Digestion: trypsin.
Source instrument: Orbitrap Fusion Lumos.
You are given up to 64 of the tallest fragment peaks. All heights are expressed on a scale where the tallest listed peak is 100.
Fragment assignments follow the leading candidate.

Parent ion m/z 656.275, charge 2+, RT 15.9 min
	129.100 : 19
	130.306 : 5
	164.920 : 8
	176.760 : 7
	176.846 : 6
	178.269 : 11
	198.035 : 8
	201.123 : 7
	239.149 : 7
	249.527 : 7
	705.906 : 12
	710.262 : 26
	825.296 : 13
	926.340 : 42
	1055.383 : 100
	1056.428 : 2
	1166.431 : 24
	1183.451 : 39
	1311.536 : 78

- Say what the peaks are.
  710.262 y5
825.296 y6 +D
926.340 y7 +T
1055.383 y8 +E
1183.451 y9 +Q
1166.431 y9-NH3
239.149 b2-H2O
1311.536 p

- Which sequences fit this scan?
  KQETDC[+57.0215]C[+57.0215]QSR - firm, 99%

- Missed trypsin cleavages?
  Total missed: 1 (after K1).

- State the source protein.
  Uncharacterized protein (g.18283, A0A1B6H510, Cuerna arida), residues 142 to 151; it is shared, with other genes numbering 2.